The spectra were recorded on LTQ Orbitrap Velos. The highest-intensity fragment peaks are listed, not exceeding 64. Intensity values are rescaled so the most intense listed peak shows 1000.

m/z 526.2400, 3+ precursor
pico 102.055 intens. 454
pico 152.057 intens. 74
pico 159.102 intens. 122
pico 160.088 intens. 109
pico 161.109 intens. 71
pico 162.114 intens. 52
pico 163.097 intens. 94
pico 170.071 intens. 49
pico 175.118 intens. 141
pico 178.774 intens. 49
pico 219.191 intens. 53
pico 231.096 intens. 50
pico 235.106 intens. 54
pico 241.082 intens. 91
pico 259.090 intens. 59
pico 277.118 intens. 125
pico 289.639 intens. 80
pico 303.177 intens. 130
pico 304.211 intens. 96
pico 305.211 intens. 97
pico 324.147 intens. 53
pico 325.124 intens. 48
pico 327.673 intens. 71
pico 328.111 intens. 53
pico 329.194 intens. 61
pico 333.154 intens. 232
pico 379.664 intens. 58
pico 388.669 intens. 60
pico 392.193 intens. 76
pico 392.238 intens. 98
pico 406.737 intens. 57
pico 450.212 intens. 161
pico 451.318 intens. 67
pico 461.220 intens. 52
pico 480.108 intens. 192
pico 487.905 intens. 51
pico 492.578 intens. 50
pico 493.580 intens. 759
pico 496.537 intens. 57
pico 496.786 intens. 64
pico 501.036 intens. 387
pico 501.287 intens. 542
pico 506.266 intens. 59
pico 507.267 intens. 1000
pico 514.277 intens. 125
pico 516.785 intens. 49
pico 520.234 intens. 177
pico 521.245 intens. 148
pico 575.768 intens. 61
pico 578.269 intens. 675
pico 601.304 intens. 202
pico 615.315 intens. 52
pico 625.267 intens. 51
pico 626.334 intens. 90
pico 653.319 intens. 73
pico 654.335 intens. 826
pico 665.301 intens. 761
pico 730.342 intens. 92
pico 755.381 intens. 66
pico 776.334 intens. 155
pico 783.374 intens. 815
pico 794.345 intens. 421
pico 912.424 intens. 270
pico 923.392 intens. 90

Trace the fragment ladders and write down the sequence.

The precursor is at m/z 526.2400, its charge is 3+, and its neutral mass is 1575.698 Da.

Take water plus a proton (19.018) as the start and read the y series from the C-terminus:
y1 175.118: +156.100 = R
y2 303.177: +128.059 = Q
y3 450.212: +147.035 = M(+15.99)
y4 521.245: +71.033 = A
y5 578.269: +57.024 = G
y6 665.301: +87.032 = S
y7 794.345: +129.044 = E
y8 923.392: +129.047 = E
Delta mass, final y ion to intact peptide (MH+): 653.31 = an unresolved gap

Here is the b series, read from the N-terminus and starting from a proton (1.007):
b1 392.238: +391.231 = S with the terminal +304.21
b2 507.267: +115.029 = D
b3 654.335: +147.068 = F
b4 783.374: +129.039 = E
b5 912.424: +129.050 = E

Match: (itraq8)-SDFEESGAM(ox)QR, calculated mass 1575.714 Da.

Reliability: 90%
Annotation: 175.118: y1; 303.177: y2; 450.212: y3; 521.245: y4; 578.269: y5; 289.639: y5++; 665.301: y6; 333.154: y6++; 794.345: y7; 923.392: y8; 392.238: b1; 507.267: b2; 654.335: b3; 783.374: b4; 912.424: b5; 514.277: y5-CH4SO; 601.304: y6-CH4SO; 324.147: y6-H2O++; 730.342: y7-CH4SO; 776.334: y7-H2O; 388.669: y7-H2O++; 626.334: a3; 755.381: a4; 520.234: prec-H2O+++; 231.096: int(EE-CO); 241.082: int(EE-H2O); 259.090: int(EE); 277.118: int(FE); 102.055: Imm-E; 305.211: tag ion